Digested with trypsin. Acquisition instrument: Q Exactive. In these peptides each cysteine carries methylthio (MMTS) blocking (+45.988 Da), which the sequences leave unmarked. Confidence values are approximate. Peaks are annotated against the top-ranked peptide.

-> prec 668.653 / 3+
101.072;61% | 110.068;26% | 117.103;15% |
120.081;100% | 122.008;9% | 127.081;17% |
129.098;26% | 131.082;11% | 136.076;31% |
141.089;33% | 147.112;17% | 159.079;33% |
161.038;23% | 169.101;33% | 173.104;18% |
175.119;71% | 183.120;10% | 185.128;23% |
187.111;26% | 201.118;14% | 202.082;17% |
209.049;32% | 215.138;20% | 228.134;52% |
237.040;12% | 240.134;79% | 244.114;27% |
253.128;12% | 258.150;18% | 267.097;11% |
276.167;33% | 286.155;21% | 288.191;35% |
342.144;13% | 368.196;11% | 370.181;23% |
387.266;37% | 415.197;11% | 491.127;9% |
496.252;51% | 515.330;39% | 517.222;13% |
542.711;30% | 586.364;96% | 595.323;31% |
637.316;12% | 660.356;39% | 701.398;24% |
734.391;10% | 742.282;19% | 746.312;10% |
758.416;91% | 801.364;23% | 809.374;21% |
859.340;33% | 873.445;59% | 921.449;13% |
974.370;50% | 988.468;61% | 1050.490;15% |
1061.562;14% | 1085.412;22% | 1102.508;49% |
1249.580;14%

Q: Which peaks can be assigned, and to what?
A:
Q immonium	101.072
F immonium	120.081
a2	131.082
b2	159.079
y1	175.119
int(SN)	202.082
int(VQ)	228.134
b3-H2O	240.134
b3	258.150
b4-H2O	368.196
y3	387.266
y4	515.330
y5	586.364
y6	701.398
y7	758.416
y15-NH3^2+	801.364
y8	873.445
y9	988.468
y10	1102.508
y11	1249.580

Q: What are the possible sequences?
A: GTVQPASNFNDDGDAQVLR [near certain, 99%]

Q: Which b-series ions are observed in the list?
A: b2 and b3.

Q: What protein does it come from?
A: Annexin A6 (ANXA6, P51901), residues 353 to 371 (not unique: other genes encoding it, 1).

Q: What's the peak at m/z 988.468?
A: The m/z 988.468 peak is y9, meaning the last 9 residues (DDGDAQVLR), charge 1+.

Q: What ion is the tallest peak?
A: m/z 120.081 is identified as F immonium, representing the immonium ion of phenylalanine.